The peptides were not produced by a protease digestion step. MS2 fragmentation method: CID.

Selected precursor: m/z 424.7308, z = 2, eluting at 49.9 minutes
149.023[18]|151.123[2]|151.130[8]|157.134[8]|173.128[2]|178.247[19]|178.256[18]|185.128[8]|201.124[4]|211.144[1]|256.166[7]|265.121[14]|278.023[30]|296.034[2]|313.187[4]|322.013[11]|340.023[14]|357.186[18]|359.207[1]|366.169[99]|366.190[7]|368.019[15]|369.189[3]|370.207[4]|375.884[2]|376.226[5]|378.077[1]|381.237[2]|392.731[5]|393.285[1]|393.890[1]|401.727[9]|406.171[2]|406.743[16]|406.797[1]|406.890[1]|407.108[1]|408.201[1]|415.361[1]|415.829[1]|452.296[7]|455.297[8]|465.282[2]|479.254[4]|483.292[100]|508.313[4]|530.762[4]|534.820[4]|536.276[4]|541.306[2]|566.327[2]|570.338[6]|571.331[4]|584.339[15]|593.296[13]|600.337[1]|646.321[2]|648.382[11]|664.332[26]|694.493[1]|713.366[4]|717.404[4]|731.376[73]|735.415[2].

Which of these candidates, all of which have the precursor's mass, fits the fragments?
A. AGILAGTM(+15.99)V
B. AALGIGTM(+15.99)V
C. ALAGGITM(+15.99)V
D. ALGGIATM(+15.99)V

ALAGGITM(+15.99)V (C). b and y ions with a match: 5 for A, 9 for B, 13 for C and 7 for D.

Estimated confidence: high
Annotation: y2 at 265.12, y3 at 366.17, y4 at 479.25, y5 at 536.28, y6 at 593.30, y7 at 664.33, b2 at 185.13, b3 at 256.17, b4 at 313.19, b5 at 370.21, b6 at 483.29, b7 at 584.34, b8 at 731.38, y2-CH4SO at 201.12, y7-CH4SO at 600.34, y7-H2O at 646.32, b6-H2O at 465.28, b7-H2O at 566.33, b8-H2O at 713.37, a2 at 157.13, a6 at 455.30, parent-CH4SO++ at 392.73